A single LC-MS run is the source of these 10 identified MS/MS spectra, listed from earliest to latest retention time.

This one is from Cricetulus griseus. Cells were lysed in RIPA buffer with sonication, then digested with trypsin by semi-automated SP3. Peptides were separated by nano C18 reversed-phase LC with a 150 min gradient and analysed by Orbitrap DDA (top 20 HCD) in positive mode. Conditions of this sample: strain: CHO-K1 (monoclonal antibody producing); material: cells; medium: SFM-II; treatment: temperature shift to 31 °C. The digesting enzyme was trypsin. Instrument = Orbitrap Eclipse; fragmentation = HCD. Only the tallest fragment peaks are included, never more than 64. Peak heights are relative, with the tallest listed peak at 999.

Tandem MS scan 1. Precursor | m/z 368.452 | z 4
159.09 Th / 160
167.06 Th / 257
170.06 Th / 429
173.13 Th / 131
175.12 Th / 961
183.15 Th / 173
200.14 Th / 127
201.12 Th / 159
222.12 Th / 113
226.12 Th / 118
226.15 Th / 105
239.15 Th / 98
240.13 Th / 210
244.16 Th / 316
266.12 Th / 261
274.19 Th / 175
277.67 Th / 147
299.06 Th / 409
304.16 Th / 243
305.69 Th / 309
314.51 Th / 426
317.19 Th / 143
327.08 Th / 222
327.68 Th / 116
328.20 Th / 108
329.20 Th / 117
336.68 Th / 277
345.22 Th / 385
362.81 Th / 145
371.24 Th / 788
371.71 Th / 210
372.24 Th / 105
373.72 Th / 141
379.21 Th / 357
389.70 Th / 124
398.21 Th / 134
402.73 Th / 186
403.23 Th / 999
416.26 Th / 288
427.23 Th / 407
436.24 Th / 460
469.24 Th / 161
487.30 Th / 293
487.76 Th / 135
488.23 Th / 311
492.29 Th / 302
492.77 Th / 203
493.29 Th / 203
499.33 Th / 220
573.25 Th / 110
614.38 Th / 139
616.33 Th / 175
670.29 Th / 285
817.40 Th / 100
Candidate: AKGETLEDQKPVR - very strong, 99%
Mods: none | Explained intensity: 32%
Annotation: y1 175.12, y3 371.24, y7^2 436.24, y7-18^2 427.23, y5-17^2 305.69, y4 499.33, b3-17 240.13, y6^2 371.71, y8^2 492.77, y2 274.19, b5-18 469.24, b2 200.14, b3-18 239.15

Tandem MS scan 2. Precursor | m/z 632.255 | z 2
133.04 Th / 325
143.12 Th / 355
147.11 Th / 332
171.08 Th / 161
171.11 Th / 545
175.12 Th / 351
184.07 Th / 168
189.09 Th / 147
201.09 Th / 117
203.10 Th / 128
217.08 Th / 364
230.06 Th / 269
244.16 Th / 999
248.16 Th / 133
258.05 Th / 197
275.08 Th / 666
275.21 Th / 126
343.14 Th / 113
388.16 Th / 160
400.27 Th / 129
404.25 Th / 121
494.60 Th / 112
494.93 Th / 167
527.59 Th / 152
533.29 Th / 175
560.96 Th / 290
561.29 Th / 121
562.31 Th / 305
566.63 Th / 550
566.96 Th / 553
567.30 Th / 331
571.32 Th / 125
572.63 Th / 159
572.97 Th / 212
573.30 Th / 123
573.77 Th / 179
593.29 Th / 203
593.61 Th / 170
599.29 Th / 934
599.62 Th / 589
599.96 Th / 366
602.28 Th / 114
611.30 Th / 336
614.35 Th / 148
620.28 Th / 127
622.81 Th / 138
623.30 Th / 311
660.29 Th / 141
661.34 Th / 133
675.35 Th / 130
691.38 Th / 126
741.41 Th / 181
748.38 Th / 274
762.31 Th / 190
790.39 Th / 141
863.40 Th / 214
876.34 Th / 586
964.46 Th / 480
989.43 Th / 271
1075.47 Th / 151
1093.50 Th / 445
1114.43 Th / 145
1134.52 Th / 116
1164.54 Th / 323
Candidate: C[+57.0215]NINC[+57.0215]DQDPK - very strong, 99%
Mods: carbamidomethylation on C1 and carbamidomethylation on C5 | Explained intensity: 23%
Annotation: y2 244.16, b2 275.08, y7 876.34, y1 147.11, a1 133.04, y8 989.43, b2-17 258.05, y6 762.31, b3 388.16, y5 602.28

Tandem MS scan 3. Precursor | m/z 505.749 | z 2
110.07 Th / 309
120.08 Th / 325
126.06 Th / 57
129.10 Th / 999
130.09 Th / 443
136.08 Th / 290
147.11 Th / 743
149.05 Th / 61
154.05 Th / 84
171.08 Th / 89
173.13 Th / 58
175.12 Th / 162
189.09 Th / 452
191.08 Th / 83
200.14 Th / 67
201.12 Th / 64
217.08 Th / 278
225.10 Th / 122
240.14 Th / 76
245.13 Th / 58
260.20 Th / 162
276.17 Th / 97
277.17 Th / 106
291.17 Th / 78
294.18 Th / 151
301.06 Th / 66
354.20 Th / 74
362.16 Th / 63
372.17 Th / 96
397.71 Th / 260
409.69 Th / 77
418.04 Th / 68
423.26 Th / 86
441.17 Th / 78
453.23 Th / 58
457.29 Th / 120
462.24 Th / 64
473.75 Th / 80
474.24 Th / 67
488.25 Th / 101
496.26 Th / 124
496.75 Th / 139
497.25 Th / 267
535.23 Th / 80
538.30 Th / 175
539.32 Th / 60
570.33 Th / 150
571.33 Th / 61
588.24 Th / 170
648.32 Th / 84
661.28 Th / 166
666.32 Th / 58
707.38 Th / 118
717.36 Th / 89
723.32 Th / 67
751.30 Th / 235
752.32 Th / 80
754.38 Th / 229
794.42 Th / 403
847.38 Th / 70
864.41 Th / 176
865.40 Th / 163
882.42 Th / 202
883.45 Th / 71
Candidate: SESHFYLK - very strong, 99%
Mods: none | Explained intensity: 60%
Annotation: y1-18 129.10, y1 147.11, a2 189.09, y1-17 130.09, y6 794.42, imm(F) 120.08, imm(H) 110.07, imm(Y) 136.08, b2 217.08, y6^2 397.71, b6 751.30, b5 588.24, y2 260.20, y4 570.33, precursor-18^2 496.75, int. SH 225.10, y5 707.38, int. SHF 372.17, y3 423.26, int. SHFY 535.23, b4 441.17, y5^2 354.20, y7^2 462.24, y7-18^2 453.23

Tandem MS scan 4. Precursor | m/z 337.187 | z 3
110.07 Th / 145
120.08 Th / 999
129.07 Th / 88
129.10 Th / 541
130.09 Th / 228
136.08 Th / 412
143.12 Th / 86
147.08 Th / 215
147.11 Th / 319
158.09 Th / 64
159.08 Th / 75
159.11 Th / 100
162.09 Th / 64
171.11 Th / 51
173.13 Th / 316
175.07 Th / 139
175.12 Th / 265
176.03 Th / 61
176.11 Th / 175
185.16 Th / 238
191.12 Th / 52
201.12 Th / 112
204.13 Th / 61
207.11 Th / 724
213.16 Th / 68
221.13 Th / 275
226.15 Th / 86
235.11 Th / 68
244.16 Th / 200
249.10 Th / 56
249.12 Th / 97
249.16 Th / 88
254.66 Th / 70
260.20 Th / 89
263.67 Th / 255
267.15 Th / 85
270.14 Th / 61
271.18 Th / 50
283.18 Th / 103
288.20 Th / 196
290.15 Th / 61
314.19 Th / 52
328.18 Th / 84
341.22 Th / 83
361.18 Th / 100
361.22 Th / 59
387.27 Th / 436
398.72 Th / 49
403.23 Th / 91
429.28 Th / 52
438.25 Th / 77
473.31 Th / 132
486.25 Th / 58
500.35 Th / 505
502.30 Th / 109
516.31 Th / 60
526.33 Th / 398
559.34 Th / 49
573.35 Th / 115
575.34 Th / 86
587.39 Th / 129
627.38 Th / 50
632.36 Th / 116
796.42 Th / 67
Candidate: SFFTPGKPK picked at isotope +1 - strong, 90%
Mods: none | Explained intensity: 39%
Annotation: imm(F) 120.08, a2 207.11, y1-18 129.10, y5 526.33, y1 147.11, y5^2 263.67, y1-17 130.09, y2 244.16, int. PGK 283.18, y2-18 226.15, b2 235.11, y6^2 314.19, y4 429.28, y6 627.38

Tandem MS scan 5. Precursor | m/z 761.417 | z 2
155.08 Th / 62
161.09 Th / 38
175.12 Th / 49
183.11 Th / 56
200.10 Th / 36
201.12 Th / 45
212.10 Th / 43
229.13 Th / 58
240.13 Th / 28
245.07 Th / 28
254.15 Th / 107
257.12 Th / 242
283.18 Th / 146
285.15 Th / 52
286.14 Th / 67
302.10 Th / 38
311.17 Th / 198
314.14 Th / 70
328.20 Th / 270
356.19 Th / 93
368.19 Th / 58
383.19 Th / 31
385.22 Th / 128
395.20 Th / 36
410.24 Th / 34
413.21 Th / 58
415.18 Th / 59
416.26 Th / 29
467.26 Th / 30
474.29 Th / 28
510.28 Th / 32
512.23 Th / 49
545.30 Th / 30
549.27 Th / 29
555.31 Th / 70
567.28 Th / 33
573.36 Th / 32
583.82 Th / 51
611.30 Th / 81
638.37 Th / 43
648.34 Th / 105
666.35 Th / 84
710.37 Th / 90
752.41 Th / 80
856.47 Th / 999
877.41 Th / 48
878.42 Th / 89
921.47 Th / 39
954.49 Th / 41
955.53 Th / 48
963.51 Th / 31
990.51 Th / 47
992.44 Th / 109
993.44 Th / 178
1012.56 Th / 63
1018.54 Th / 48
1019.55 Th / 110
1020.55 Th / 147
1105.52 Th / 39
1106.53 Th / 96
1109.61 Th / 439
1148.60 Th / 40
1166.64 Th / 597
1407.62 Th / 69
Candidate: GAAGVGPGVPGEVEVVK - very strong, 99%
Mods: none | Explained intensity: 66%
Annotation: y8 856.47, y12 1166.64, y11 1109.61, a5 328.20, b4 257.12, int. GVGP 311.17, a6 385.22, int. VGP 254.15, b9-18 648.34, b5 356.19, b9 666.35, int. PGEVEV 611.30, precursor-18^2 752.41, y11^2 555.31, y10 1012.56, int. GP 155.08, b6 413.21, a4 229.13, int. AGVG 285.15, y12^2 583.82, int. PGEVE 512.23, int. GPG 212.10, b3 200.10, b6-18 395.20, b8 567.28, y5 573.36, int. VPGE 383.19, b8-18 549.27, y4 474.29
Further peaks fit a co-eluting peptide: IGDELDSNMELQR, 2+, precursor 760.35. Ions: y1 175.12, b3 286.14, b4 415.18, y3 416.26, y4 545.30, y7 877.41, y8 992.44, y9 1105.52

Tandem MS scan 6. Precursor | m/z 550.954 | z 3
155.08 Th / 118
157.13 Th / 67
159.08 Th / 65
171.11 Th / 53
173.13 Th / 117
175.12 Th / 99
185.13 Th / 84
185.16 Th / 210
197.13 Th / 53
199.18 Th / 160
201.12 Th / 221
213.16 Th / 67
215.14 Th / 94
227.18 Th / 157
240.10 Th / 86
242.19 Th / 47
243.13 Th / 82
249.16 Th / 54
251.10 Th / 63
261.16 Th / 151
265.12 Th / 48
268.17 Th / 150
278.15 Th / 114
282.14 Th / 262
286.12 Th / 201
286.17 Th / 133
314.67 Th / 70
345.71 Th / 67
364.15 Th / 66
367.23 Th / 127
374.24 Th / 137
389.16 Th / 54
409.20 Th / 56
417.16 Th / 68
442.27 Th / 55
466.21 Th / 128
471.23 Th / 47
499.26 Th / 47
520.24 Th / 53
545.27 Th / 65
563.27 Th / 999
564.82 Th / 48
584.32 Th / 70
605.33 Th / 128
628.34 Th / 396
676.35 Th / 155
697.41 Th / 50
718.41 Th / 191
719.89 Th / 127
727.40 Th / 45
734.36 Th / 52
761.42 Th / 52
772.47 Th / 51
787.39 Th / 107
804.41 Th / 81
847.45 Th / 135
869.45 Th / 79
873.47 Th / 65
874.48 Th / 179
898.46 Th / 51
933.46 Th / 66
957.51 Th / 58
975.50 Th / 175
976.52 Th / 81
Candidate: LKAEYLEQLPGMMK - very strong, 99%
Mods: none | Explained intensity: 45%
Annotation: y5 563.27, y5^2 282.14, int. PGM 286.12, b6 718.41, b8 975.50, y6 676.35, int. LPG 268.17, b7 847.45, y4 466.21, b5 605.33, y2 278.15, y7-17 787.39, y7 804.41, b10-18^2 584.32, int. PGMM 417.16, y8 933.46, int. AEY 364.15, b8-18 957.51, y3 409.20, b4 442.27, b2 242.19

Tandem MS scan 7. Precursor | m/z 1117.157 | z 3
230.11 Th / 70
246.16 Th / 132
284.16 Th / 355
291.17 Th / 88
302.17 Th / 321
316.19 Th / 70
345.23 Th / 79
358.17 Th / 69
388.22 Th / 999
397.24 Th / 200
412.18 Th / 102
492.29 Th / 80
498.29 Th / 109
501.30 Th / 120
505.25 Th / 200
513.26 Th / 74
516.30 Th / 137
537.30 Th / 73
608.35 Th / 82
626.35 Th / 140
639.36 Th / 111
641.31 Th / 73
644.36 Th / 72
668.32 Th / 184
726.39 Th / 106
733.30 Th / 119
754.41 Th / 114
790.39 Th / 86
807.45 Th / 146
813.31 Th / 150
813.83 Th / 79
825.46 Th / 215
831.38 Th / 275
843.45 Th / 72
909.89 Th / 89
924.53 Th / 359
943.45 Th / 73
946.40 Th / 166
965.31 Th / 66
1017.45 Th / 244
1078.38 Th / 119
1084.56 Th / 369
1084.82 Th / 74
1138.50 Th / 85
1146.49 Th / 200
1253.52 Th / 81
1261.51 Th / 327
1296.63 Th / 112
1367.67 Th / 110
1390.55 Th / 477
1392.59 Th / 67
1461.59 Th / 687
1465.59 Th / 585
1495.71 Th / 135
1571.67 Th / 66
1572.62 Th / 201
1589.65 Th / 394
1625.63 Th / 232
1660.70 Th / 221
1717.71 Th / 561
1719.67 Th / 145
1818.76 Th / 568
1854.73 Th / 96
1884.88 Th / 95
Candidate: AVALHFSVVC[+57.0215]PDAQTQC[+57.0215]PDDSTC[+57.0215]C[+57.0215]ELPSGK - very strong, 99%
Mods: carbamidomethylation on C10, carbamidomethylation on C17, carbamidomethylation on C23 and carbamidomethylation on C24 | Explained intensity: 38%
Annotation: y4 388.22, y13 1465.59, b10 1084.56, b9 924.53, y14 1625.63, b8 825.46, y14^2 813.31, b8-18 807.45, b14 1495.71, y5 501.30, y13^2 733.30, b12 1296.63, b6 639.36, b13 1367.67, b7 726.39, int. PDAQ 412.18, y16 1854.73, b17 1884.88, y3 291.17, y7 790.39, y10 1138.50, y11 1253.52, b5 492.29, int. QTQ 358.17

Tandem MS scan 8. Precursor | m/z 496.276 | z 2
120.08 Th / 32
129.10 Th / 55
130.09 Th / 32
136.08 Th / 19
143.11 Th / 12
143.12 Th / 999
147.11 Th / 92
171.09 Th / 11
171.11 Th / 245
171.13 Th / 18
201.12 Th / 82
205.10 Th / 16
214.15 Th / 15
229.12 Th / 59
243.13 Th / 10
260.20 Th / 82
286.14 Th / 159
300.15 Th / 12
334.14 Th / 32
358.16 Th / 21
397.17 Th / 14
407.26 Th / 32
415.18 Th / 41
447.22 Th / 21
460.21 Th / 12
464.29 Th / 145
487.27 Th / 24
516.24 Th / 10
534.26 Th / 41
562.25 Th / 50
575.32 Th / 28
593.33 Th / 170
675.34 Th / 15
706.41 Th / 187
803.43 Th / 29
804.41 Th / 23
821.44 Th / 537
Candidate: GLDLEGFLK - very strong, 99%
Mods: none | Explained intensity: 94%
Annotation: a2 143.12, y7 821.44, b2 171.11, y6 706.41, y5 593.33, b3 286.14, y4 464.29, y1 147.11, int. LD-28 201.12, y2 260.20, int. LD 229.12, y1-18 129.10, int. DLEG 415.18, int. EGF 334.14, imm(F) 120.08, y1-17 130.09, y3 407.26, y7-18 803.43, y5-18 575.32, precursor-18^2 487.27, y7-17 804.41, int. DLE 358.16, int. LEGF 447.22, int. GF 205.10, int. LEG 300.15, int. LE 243.13

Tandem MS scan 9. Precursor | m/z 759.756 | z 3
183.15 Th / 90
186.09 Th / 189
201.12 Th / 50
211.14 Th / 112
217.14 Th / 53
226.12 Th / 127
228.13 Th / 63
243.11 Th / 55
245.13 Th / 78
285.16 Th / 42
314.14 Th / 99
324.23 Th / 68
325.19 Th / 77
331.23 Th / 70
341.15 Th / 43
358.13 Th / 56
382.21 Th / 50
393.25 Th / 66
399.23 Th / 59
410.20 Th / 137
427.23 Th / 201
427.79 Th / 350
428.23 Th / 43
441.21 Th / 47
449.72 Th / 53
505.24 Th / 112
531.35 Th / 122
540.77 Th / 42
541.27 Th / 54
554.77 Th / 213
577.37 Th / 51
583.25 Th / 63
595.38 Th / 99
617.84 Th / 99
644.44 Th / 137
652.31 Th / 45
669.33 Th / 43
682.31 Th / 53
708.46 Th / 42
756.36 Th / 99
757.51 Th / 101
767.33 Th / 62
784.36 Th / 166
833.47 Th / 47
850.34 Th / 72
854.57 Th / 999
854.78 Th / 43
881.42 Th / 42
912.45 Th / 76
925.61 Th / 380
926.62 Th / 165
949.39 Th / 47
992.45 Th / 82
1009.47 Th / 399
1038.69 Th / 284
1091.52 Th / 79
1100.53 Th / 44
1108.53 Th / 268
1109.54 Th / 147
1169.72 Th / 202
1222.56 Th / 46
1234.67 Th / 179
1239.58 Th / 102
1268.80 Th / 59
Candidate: GAANINQDPQVMLAPLISIALK - very strong, 99%
Mods: none | Explained intensity: 76%
Annotation: y8 854.57, b10 1009.47, y9 925.61, y8^2 427.79, y10 1038.69, b11 1108.53, y11 1169.72, b5 427.23, int. AN 186.09, b8 784.36, b5-17 410.20, y6 644.44, int. PQ 226.12, y5 531.35, int. PL 211.14, b12 1239.58, y7 757.51, b4 314.14, int. PLISIA 595.38, a8 756.36, int. PL-28 183.15, b10-17 992.45, b11-17 1091.52, int. ML 245.13, int. PQV 325.19, y3 331.23, int. PLI 324.23, int. NI 228.13, b8-17 767.33, a5 399.23, y12 1268.80, int. NQD 358.13, int. NQ 243.11, b6 541.27, int. ML-28 217.14, int. IS 201.12, b12-17 1222.56, b7-17 652.31, b7 669.33, int. QDP 341.15, b9 881.42

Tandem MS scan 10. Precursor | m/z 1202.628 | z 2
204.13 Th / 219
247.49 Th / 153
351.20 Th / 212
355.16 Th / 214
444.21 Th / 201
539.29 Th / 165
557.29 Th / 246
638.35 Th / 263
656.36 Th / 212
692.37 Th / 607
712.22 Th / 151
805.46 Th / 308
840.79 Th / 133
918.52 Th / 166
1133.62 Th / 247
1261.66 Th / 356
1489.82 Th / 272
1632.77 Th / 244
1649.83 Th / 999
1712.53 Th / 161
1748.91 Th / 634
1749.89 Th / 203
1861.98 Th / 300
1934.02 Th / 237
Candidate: VDASVALVC[+57.0215]DIQNTIINNLFGK - strong, 90%
Mods: carbamidomethylation on C9 | Explained intensity: 71%
Annotation: y14 1649.83, y15 1748.91, y6 692.37, y7 805.46, y16 1861.98, y13 1489.82, b7-18 638.35, y10 1133.62, y14-17 1632.77, y2 204.13, b4-18 355.16, b7 656.36, y3 351.20, y8 918.52